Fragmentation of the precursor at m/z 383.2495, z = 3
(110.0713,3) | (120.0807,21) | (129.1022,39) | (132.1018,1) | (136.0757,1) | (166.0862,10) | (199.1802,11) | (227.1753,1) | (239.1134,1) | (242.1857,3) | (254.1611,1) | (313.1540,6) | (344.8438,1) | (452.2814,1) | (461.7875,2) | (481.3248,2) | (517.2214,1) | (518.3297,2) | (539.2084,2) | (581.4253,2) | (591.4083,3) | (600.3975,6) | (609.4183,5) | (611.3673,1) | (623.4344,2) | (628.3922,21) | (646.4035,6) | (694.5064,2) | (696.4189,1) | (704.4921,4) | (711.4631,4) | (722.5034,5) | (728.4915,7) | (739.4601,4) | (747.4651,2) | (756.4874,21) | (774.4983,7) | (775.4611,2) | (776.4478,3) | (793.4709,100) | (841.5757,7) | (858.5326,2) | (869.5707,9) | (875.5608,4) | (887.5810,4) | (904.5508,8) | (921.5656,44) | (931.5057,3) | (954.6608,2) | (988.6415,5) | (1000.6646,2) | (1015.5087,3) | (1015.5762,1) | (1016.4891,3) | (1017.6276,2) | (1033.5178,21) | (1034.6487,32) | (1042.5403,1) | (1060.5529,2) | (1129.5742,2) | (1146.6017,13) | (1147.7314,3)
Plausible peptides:
1) IIKPRKVFF (confidence 99%)
Modified residues: none
Calculated mass: 1146.7277 Da
Explained intensity: 53%
Bonds covered: 6 of 8
Species: Homo sapiens
Observed mass: 1146.727 Da
Residues whose order the peaks leave open: R5-V7
Fragment annotation: 120.0807 -> imm F | 166.0862 -> y1 | 199.1802 -> a2 | 227.1753 -> b2 | 242.1857 -> int(IK) | 254.1611 -> int(PR) | 313.1540 -> y2 | 481.3248 -> int(PRKV) | 628.3922 -> int(PRKVF) | 696.4189 -> y5 | 776.4478 -> y6-NH3 | 793.4709 -> y6 | 921.5656 -> y7 | 1017.6276 -> y8-NH3 | 1034.6487 -> y8 | 1147.7314 -> parent

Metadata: The origin of the sample is Homo sapiens. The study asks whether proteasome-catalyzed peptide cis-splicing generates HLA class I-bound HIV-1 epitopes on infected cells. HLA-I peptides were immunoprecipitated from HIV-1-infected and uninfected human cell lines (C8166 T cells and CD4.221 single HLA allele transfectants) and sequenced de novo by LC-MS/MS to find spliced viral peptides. The sample: strain: C8166; material: T cell line cells; treatment: uninfected; extract: HLA class I-bound peptides (W6/32 immunoprecipitation). Measurement was carried out with no protease digestion. For these measurements the instrument was Orbitrap Fusion Lumos.